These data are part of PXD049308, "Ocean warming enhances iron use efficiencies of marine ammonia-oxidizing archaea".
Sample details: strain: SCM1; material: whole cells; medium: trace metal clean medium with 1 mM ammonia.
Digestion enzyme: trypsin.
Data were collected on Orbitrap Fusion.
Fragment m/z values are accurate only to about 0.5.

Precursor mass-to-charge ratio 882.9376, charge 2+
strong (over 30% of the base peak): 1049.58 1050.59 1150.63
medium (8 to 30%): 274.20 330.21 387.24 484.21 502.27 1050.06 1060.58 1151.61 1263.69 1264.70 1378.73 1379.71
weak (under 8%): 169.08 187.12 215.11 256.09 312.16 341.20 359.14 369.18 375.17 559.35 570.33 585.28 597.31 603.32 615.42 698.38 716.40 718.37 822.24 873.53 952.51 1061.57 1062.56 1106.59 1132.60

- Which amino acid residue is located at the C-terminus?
  R = arginine.

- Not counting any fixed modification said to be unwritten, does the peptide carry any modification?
  No modification to report.

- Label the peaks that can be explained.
  718.37 (y6); 952.51 (y8 +AY); 1049.58 (y9 +P); 1150.63 (y10 +T); 1263.69 (y11 +I); 1378.73 (y12 +D); 615.42 (b6); 716.40 (b7 +T); 1132.60 (y10-H2O); 256.09 (b3-H2O); 369.18 (b4-H2O); 484.21 (b5-H2O); 597.31 (b6-H2O); 698.38 (b7-H2O); 359.14 (a4); 1106.59 (a11); 274.20 (b3 or y2); 387.24 (b4 or y3); 502.27 (b5 or y4); 1151.61 (y10 13C); 1264.70 (y11 13C); 1379.71 (y12 13C)

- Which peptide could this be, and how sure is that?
  GDTIDITPAYSEDLVR [98%]